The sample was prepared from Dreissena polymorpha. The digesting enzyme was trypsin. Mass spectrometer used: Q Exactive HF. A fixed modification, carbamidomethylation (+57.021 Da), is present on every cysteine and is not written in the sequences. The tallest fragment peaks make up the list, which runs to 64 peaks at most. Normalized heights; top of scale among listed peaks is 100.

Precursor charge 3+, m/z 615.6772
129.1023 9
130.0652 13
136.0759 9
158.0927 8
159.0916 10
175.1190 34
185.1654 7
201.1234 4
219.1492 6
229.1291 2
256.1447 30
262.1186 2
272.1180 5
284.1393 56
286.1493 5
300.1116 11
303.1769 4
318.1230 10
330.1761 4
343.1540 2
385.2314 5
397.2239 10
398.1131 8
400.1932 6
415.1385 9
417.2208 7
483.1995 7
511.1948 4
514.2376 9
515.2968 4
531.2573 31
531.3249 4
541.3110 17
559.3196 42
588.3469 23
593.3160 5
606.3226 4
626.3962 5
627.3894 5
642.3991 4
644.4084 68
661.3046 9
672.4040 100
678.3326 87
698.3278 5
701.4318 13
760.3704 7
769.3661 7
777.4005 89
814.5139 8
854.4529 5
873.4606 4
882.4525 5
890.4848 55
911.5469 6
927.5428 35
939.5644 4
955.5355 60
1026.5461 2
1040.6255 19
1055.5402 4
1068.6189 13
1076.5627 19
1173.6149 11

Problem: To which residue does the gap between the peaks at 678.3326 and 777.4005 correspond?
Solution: A residue mass of 99.0684, that of valine (V), matches the observed gap of 99.0679.

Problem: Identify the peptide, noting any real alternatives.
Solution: RTITSIPWIVFNNQR
Match confidence: 0.99

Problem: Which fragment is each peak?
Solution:
158.0927	y1-17
159.0916	imm. W
175.1190	y1
201.1234	int SI
256.1447	int PW-28
262.1186	int FN
284.1393	int PW
286.1493	y2-17
303.1769	y2
385.2314	b7^2
397.2239	int IPW
400.1932	y3-17
417.2208	y3
514.2376	y4-17
531.3249	a5
541.3110	b5-18
559.3196	b5
644.4084	a6
661.3046	y5-17
672.4040	b6
678.3326	y5
760.3704	y6-17
777.4005	y6
873.4606	y7-17
890.4848	y7
927.5428	a8
955.5355	b8
1040.6255	a9
1068.6189	b9
1076.5627	y8
1173.6149	y9

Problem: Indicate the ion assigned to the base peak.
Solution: The m/z 672.4040 peak is b6, meaning the first 6 residues (RTITSI), charge 1+.

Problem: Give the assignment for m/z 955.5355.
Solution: m/z 955.5355 represents b8, namely the first 8 residues (RTITSIPW), charge 1+.

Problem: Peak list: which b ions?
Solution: b5, b6, b7, b8 and b9.